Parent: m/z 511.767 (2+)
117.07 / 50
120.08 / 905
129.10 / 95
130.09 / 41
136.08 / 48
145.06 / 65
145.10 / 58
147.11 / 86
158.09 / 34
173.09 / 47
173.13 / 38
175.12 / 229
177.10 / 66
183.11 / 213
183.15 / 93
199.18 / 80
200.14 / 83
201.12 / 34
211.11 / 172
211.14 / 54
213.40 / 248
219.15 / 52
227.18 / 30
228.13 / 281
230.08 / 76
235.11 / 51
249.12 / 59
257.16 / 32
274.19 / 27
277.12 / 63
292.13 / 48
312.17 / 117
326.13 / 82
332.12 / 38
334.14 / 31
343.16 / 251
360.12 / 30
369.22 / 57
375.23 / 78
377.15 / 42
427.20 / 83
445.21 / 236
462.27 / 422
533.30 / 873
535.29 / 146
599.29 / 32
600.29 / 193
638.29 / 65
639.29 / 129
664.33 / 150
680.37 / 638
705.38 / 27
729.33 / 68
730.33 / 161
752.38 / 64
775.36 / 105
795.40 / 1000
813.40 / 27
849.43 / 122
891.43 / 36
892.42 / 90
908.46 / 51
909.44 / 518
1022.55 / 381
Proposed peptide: LNDFASTVR (confident)
Mods: none; Molecular formula: C44H71N13O15; Theoretical neutral mass: 1021.5193 Da; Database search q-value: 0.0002; Residues the ladder does not order: none
Peak identities:
- 795.40: y7
- 120.08: imm. F
- 533.30: y5
- 680.37: y6
- 909.44: y8
- 462.27: y4
- 228.13: b2
- 343.16: b3
- 175.12: y1
- 183.11: int. TV-H2O
- 211.11: b2-NH3
- 892.42: y8-NH3
- 200.14: a2
- 326.13: b3-NH3
- 375.23: y3
- 230.08: int. ND
- 377.15: int. NDF
- 173.13: int. TV-CO
- 891.43: y8-H2O
- 201.12: int. TV
- 158.09: y1-NH3
- 257.16: y2-NH3
- 334.14: int. DFA
- 274.19: y2

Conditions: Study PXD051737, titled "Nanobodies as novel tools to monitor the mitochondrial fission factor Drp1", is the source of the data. Species of origin: Homo sapiens. Sample details: strain: HEK293; material: cell lysate pull-down (bound fraction); extract: nanotrap immunoprecipitation. Digestion of the proteins employed trypsin. Data acquired on Q Exactive HF. Peaks come from MaxQuant's processed lists, in which most multiply charged fragments are given as 1+.